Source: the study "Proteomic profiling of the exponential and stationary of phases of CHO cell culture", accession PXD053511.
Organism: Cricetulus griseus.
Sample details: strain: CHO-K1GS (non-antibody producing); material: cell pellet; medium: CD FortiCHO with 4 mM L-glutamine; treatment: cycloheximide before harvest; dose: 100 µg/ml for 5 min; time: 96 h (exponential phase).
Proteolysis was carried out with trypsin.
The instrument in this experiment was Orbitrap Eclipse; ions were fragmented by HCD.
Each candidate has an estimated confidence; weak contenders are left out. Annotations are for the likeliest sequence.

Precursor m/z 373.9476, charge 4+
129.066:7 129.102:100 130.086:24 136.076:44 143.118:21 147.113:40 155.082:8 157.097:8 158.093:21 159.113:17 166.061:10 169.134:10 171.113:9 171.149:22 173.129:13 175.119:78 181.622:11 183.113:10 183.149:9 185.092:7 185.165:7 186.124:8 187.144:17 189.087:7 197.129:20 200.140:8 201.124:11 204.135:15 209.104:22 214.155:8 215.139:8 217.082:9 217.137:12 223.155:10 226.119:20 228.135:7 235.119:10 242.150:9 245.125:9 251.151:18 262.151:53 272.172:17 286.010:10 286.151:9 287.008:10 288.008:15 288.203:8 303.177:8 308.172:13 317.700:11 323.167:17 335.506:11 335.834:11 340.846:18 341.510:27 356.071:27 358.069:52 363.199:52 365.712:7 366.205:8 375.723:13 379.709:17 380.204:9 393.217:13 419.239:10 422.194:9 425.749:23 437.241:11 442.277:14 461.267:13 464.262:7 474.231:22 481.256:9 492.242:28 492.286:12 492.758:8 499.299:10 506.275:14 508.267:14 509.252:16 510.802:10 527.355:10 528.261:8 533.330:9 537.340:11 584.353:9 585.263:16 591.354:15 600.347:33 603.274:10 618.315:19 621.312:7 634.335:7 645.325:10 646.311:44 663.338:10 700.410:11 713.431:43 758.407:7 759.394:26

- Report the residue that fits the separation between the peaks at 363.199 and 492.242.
  Observed 129.043, residue mass 129.043, matched to glutamate (E).

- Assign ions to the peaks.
  175.119: y1 +R, 262.151: y2 +S, 363.199: y3 +T, 492.242: y4 +E, 323.167: y8^3, 242.150: b2 +QL, 663.338: b5 +FHH, 437.241: b7^2 +LP, 158.093: y1-NH3, 245.125: y2-NH3, 474.231: y4-H2O, 603.274: y5-NH3, 508.267: b4-H2O, 509.252: b4-NH3, 645.325: b5-H2O, 646.311: b5-NH3, 758.407: b6-H2O, 759.394: b6-NH3, 379.709: b6-H2O^2, 380.204: b6-NH3^2, 492.758: b8-NH3^2, 214.155: a2, 422.194: int FHH

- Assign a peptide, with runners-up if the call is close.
  * QLFHHLPQETSR (confidence 99%)

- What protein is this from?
  E3 SUMO-protein ligase RanBP2 (Ranbp2, A0A8C2QC64), residues 459 to 470 (shared; other genes: 1).

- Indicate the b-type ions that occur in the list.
  b2, b5 and b7.

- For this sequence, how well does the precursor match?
  By calculation the m/z is 373.9468, which means an error of +2.0 ppm.

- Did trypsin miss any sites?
  It has none.